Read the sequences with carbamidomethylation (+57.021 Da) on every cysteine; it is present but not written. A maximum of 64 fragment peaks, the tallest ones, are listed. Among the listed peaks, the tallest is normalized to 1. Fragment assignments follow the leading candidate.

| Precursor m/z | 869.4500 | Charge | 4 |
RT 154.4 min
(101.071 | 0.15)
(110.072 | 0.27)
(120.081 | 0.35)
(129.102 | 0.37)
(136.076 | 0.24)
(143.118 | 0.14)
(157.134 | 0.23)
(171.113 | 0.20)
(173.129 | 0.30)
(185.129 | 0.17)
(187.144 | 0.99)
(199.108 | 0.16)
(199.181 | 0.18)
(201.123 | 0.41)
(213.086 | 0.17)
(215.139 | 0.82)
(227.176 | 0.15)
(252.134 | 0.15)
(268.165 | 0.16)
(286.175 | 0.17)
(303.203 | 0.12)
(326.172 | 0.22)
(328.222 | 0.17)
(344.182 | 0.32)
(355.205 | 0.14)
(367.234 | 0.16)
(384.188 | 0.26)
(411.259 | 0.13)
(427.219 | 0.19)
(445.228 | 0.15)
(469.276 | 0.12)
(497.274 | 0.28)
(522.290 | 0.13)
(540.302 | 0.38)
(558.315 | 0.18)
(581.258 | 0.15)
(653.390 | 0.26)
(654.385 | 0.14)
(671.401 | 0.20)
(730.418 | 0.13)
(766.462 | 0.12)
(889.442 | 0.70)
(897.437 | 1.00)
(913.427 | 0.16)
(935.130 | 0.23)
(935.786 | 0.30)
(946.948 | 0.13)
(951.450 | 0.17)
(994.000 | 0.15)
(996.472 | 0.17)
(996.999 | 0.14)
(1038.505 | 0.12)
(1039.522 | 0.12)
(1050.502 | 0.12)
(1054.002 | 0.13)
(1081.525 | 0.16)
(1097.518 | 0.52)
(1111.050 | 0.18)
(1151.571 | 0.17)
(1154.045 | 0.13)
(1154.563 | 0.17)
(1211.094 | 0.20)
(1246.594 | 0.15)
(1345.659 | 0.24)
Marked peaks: y3+ (355.205) | y6+ (730.418) | y15++ (889.442) | y16++ (946.948) | y17++ (996.472) | y18++ (1054.002) | y19++ (1097.518) | y20++ (1154.045) | y21++ (1211.094) | y22++ (1246.594) | y24++ (1345.659) | y24+++ (897.437) | y25+++ (935.130) | b2+ (215.139) | b3+ (344.182) | b4+ (445.228) | b5+ (558.315) | b6+ (671.401) | y1-H2O+ (129.102) | y2-NH3+ (201.123) | b3-H2O+ (326.172) | b4-H2O+ (427.219) | b5-H2O+ (540.302) | b6-H2O+ (653.390) | b7-H2O+ (766.462) | a2+ (187.144) | int. PT-CO (171.113) | int. PT (199.108) | int. LL-CO (199.181) | int. DP (213.086) | int. LL (227.176) | int. TLL (328.222) | int. PTAN (384.188) | int. PTANI (497.274) | Imm-Q (101.071) | Imm-H (110.072) | Imm-Y (136.076)
Likeliest peptide: TLETLLLPTANISDVDPAHAQHYQDVLYHAK as its M+1 isotope (90%)
Mods: none
Elemental formula: C156H241N41O49
Monoisotopic mass: 3472.7627 Da
Intensity explained: 70%
Taxon: Homo sapiens
Order taken from the database: T1-L2, P8-T9, P17-D25, V26-Y28, H29-K31

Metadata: The sample comes from Homo sapiens. The sample: material: prostate tissue, FFPE radical prostatectomy; method: Super-SILAC spike-in standard, Q Exactive; extract: whole cell protein extract, FASP digest, SAX fractionation. Proteolysis was carried out with trypsin. Fragmentation mode: HCD.